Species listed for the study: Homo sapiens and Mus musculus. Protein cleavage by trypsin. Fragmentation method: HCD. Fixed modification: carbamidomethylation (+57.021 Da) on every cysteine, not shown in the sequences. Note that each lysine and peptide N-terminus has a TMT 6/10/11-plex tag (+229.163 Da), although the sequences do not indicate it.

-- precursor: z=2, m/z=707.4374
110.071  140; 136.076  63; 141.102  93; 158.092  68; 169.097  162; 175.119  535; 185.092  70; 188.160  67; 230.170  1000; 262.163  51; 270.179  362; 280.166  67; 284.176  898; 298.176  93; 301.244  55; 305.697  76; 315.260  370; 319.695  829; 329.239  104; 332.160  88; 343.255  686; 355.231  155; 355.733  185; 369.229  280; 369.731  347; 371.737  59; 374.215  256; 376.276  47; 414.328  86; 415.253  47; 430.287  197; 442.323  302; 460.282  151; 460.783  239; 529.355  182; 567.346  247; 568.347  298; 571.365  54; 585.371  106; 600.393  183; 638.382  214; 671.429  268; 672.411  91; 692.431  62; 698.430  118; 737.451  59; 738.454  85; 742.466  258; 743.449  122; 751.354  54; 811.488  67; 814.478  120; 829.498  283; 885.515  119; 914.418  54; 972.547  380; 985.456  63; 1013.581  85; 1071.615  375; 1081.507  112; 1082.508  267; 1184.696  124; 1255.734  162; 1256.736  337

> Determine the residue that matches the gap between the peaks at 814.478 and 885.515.
The gap comes to 71.037. The residue that fits is alanine (A), residue mass 71.037.

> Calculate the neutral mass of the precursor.
1412.860 Da. Working: subtract the proton mass 1.00728 from the m/z, then multiply by 2.

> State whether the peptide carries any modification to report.
None.

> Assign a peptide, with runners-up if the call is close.
1. LVSAAASPSLIR (almost certain, 99%)

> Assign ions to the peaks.
175.119: y1, 585.371: y5, 814.478: y8, 885.515: y9, 972.547: y10, 1071.615: y11, 343.255: b1, 442.323: b2, 529.355: b3, 600.393: b4, 671.429: b5, 742.466: b6, 829.498: b7, 1013.581: b9, 158.092: y1-NH3, 568.347: y5-NH3, 811.488: b7-H2O, 315.260: a1, 414.328: a2, 698.430: precursor-H2O++, 280.166: int PSL-H2O, 298.176: int PSL, 230.170: whole tag

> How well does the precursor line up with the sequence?
By calculation the m/z is 707.4350, which means an error of +3.4 ppm.